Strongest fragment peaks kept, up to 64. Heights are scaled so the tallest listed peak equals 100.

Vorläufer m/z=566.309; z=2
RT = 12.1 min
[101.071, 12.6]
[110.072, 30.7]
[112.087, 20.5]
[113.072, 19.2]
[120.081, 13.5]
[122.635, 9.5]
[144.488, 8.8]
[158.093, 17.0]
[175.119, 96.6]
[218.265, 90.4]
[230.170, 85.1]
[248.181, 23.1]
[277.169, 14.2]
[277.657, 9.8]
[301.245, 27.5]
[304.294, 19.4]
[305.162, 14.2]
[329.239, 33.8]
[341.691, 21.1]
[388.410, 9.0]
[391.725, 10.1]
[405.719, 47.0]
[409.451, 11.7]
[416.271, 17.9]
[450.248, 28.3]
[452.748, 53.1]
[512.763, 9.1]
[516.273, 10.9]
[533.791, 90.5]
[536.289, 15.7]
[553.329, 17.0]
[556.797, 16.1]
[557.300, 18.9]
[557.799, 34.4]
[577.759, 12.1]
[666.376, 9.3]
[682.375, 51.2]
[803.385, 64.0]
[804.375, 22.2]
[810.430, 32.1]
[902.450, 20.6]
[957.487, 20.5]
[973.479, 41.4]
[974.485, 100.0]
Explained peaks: 175.119 y1, 450.248 y3, 803.385 y6, 329.239 b1, 416.271 b2, 553.329 b3, 682.375 b4, 341.691 b4²⁺, 810.430 b5, 405.719 b5²⁺, 957.487 b6, 158.093 y1-NH3, 305.162 y2-NH3, 301.245 a1, 557.300 parent-H2O²⁺, 557.799 parent-NH3²⁺, 101.071 Imm-Q, 110.072 Imm-H, 112.087 Imm-R-NH3, 120.081 Imm-F, 230.170 tag ion
Plausible peptides:
1. (tmt)-VSHEQFR 0.98
Mods: a TMT 6/10/11-plex tag on the N-terminus; Molecular formula: C47[13C]4H79N14[15N]O14; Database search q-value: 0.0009; Precursor neutral mass: 1130.603 Da; Stretches of unproven order: none

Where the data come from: Species sampled: Rattus norvegicus. The sample: material: adenohypophysis; multiplexed conditions: negative control and GnRH (gonadorelin) treated. Enzymatic digestion was performed using trypsin. Precursors were fragmented using HCD; instrument: Q Exactive HF.